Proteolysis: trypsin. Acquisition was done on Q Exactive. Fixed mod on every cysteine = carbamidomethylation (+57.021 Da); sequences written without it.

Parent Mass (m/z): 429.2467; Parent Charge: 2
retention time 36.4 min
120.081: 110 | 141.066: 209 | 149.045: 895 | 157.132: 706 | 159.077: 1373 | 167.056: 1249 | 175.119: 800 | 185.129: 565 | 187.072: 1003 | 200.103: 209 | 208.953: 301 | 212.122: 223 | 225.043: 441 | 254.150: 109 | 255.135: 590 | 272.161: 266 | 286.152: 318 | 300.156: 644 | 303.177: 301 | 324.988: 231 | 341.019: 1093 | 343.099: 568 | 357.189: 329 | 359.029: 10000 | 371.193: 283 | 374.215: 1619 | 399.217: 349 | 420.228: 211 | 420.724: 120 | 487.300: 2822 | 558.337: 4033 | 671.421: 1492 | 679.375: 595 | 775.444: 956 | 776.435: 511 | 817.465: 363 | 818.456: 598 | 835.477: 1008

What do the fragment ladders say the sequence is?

The precursor's neutral mass is 856.479 Da, given m/z 429.2467 and charge 2+.

y ions, from the C-terminus, starting at water plus a proton (19.018):
y1 175.119: +156.101 = R
y2 303.177: +128.058 = Q
y3 374.215: +71.038 = A
y4 487.300: +113.085 = L/I
y5 558.337: +71.037 = A
y6 671.421: +113.084 = L/I
Delta mass, final y ion to intact peptide (MH+): 186.07 = tentatively W, or A + D, or E + G, order unknown

The b ions, taken from the N-terminus, build up from a proton (1.007):
b ion 187.072: +186.065 = tentatively W, or A + D, or E + G, order unknown
b ion 300.156: +113.084 = L/I
b ion 371.193: +71.037 = A

From these steps alone: <186.065>LALAQR. Mass does not tell L from I, so L stands for either.

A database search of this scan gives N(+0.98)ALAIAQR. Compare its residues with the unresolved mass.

186.065 = N(+0.98)A (calculated 186.064)
Peptide mass: 856.477 Da (calculated).

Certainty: very strong, 98%
Explained peaks:
  558.34 y5
  487.30 y4
  374.22 y3
  671.42 y6
  159.08 a2
  187.07 b2
  175.12 y1
  157.13 internal AL-CO
  300.16 b3
  185.13 internal AL
  357.19 y3-NH3
  286.15 y2-NH3
  303.18 y2
  371.19 b4
  272.16 a3
  200.10 internal AQ